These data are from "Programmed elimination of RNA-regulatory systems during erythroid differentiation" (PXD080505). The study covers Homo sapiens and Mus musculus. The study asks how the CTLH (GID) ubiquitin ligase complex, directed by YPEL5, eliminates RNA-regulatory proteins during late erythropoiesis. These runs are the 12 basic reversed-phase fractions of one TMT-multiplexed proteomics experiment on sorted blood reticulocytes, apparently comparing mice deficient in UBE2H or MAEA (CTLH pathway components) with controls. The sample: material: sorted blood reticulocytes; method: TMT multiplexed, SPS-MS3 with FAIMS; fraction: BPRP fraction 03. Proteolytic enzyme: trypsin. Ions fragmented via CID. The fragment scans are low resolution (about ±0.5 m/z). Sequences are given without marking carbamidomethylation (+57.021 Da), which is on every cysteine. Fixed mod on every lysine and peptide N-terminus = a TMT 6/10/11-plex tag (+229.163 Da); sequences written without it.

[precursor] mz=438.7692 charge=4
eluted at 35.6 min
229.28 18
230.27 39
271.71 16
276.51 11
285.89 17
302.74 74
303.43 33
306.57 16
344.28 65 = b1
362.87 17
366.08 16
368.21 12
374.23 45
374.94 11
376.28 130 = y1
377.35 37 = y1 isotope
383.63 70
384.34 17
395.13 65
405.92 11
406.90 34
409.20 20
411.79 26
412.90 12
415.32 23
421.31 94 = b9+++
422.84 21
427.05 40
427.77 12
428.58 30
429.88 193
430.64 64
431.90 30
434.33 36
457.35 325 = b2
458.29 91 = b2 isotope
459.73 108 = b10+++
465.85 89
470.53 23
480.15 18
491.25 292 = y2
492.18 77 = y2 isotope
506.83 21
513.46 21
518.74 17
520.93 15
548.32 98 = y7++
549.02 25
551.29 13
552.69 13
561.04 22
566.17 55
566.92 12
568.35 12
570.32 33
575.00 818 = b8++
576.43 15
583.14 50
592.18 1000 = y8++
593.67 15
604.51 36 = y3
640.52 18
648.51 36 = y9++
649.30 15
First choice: NLLSTRPHIDK
Match confidence: confident
Alternatives: n/a
Modified residues: only the fixed ones; Calculated monoisotopic mass: 1751.0459 Da; Error: +1.0 ppm; Matched intensity: 68%; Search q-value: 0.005; Observed mass: 1751.048 Da; Order taken from the database: T5-H8